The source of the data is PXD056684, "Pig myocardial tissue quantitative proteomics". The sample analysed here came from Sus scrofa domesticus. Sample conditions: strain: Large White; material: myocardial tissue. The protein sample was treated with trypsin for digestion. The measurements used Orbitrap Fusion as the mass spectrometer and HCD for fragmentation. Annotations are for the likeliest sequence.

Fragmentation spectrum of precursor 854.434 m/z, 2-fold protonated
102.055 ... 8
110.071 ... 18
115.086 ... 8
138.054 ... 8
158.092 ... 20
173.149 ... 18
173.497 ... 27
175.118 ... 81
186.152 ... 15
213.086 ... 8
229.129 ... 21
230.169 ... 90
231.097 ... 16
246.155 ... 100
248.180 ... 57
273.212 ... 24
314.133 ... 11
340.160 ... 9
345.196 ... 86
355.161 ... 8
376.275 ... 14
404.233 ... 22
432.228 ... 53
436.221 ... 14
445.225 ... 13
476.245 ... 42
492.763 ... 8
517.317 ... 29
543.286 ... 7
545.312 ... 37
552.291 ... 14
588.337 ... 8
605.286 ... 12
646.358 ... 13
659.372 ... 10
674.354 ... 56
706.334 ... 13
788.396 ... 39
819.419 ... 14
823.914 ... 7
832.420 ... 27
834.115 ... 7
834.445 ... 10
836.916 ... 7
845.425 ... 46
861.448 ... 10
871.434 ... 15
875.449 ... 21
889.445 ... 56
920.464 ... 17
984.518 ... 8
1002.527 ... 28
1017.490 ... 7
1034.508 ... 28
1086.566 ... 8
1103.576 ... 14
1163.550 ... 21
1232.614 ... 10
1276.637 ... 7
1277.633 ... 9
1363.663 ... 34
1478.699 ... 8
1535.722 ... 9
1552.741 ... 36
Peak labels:
- y1 +R, 175.118
- y2 +A, 246.155
- y4 +TE, 476.245
- y5 +E, 605.286
- y6 +T, 706.334
- y7 +L, 819.419
- y8 +T, 920.464
- y9 +N, 1034.508
- y10 +E, 1163.550
- y11 +L, 1276.637
- y12 +S, 1363.663
- b1 +[TMT6plex]-D, 345.196
- b2 +S, 432.228
- b3 +L, 545.312
- b4 +E, 674.354
- b5 +N, 788.396
- b6 +T, 889.445
- b7 +L, 1002.527
- b8 +T, 1103.576
- b9 +E, 1232.614
- y1-NH3, 158.092
- y2-NH3, 229.129
- y9-NH3, 1017.490
- b6-H2O, 871.434
- b7-H2O, 984.518
- a2, 404.233
- a3, 517.317
- a4, 646.358
- a6, 861.448
- precursor-H2O²⁺, 845.425
- internal TE-H2O, 213.086
- internal TE, 231.097
- internal TLTE, 445.225
- immonium E, 102.055
- intact tag, 230.169
- y11 isotope, 1277.633
Possible peptides: {"[TMT6plex]-DSLENTLTETEAR": "99%"}
Modified residues: a TMT 6/10/11-plex tag on the N-terminus | Theoretical neutral mass: 1706.8526 Da | Matched intensity: 72% | Bond coverage: 11 of 12 | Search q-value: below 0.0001 | Neutral mass: 1706.853 Da